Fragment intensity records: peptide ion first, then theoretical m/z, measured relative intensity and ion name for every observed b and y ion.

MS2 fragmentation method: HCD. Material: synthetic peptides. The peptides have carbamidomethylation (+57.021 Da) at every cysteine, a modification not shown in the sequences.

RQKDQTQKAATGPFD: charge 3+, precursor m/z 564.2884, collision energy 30
134.045 130 y1
281.113 40 y2
378.166 160 y3
507.278 90 b8++
542.797 60 b9++
578.315 120 b10++
628.839 120 b11++
657.350 999 b12++
757.395 50 b6
779.410 110 b14++
885.454 50 b7

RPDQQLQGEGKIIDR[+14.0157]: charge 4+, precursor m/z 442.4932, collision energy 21
189.135 40 y1
249.127 50 b4++
254.161 190 b2
304.162 30 y2
313.156 230 b5++
343.861 40 y9+++
358.227 80 y6++
369.188 90 b3
369.698 130 b6++
381.556 60 y10+++
417.246 60 y3
422.748 20 y7++
424.242 10 y11+++
433.728 80 b7++
451.259 719 y8++
497.247 180 b4
515.288 999 y9++
530.330 50 y4
571.830 509 y10++
619.318 10 b11++
625.305 509 b5
635.859 100 y11++
715.446 30 y6
738.389 70 b6
901.510 30 y8

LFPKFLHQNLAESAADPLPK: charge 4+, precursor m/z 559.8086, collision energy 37
147.113 90 y1
227.655 100 y4++
244.166 999 y2
261.160 160 b2
285.168 20 y5++
357.250 60 y3
454.302 629 y4
486.307 30 b4
506.292 40 b8++
563.314 230 b9++
569.329 120 y5
619.856 90 b10++
640.366 230 y6
655.374 40 b11++
711.404 80 y7
719.896 30 b12++
746.460 10 b6
763.412 20 b13++
798.436 80 y8
883.519 30 b7
927.478 30 y9

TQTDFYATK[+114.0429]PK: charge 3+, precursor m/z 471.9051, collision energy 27
147.113 50 y1
230.114 420 b2
243.655 10 y3++
244.166 839 y2
294.179 70 y4++
329.698 70 y5++
331.161 50 b3
411.229 30 y6++
446.188 270 b4
484.764 20 y7++
486.303 370 y3
587.351 999 y4
593.257 519 b5
658.388 969 y5
756.320 150 b6
821.452 120 y6
827.357 30 b7
968.520 30 y7

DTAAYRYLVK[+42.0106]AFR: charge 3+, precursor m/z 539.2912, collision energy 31
217.082 70 b2
282.169 10 y4++
288.119 20 b3
322.187 30 y2
393.224 50 y3
547.827 30 y8++
563.330 90 y4
629.359 270 y9++
662.398 70 y5
664.877 559 y10++
678.321 10 b6
700.396 999 y11++
750.920 20 y12++
775.482 20 y6
841.384 30 b7
938.546 20 y7
954.468 20 b8

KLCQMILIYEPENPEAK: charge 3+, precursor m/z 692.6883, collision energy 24
147.113 35 y1
218.150 35 y2
387.704 70 b6++
392.695 421 y7++
444.245 245 y4
500.788 105 b8++
530.276 35 b4
538.748 35 y9++
558.288 53 y5
582.319 70 b9++
646.841 18 b10++
661.316 88 b5
687.331 158 y6
774.400 228 b6
784.384 999 y7
887.484 438 b7
913.426 210 y8
1000.568 403 b8
1076.490 298 y9
1163.632 53 b9
1189.573 35 y10
1292.674 70 b10

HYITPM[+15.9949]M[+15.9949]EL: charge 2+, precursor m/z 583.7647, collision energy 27
132.102 110 y1
261.145 60 y2
301.130 440 b2
306.661 130 b5++
380.178 679 b6++
408.180 200 y3
414.214 270 b3
453.696 450 b7++
515.261 849 b4
518.217 160 b8++
555.215 40 y4
612.314 40 b5
652.268 460 y5
753.316 70 y6
759.349 999 b6
906.385 350 b7
1035.427 220 b8

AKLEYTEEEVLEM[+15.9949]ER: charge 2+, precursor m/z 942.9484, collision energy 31
175.119 430 y1
200.139 999 b2
313.223 579 b3
442.266 519 b4
451.197 150 y3
580.240 460 y4
605.329 370 b5
693.324 609 y5
706.377 180 b6
792.392 400 y6
835.420 120 b7
907.430 360 y14++
921.435 519 y7
964.462 110 b8
1050.477 739 y8
1093.505 120 b9
1179.520 569 y9
1280.568 849 y10
1443.631 719 y11
1572.673 649 y12
1685.757 360 y13

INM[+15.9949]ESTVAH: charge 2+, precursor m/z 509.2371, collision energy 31
156.077 999 y1
227.114 440 y2
228.134 529 b2
326.182 190 y3
375.170 190 b3
395.674 470 y7++
427.230 290 y4
452.695 919 y8++
514.262 679 y5
643.305 629 y6
790.340 779 y7
904.383 440 y8

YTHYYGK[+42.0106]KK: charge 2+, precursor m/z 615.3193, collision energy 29
147.113 150 y1
275.208 60 y2
402.177 290 b3
483.264 999 y7++
502.335 150 y4
533.788 360 y8++
565.241 50 b4
665.398 330 y5
728.304 40 b5
828.461 529 y6
955.431 110 b7
965.520 180 y7

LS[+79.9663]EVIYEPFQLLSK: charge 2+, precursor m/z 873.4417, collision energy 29
147.113 20 y1
234.145 90 y2
347.229 60 y3
410.132 40 b3
460.313 70 y4
509.201 150 b4
588.372 30 y5
619.345 10 y10++
622.285 20 b5
735.440 10 y6
785.348 10 b6
832.493 799 y7
961.535 430 y8
1124.599 999 y9
1237.683 529 y10
1336.751 90 y11
1465.794 20 y12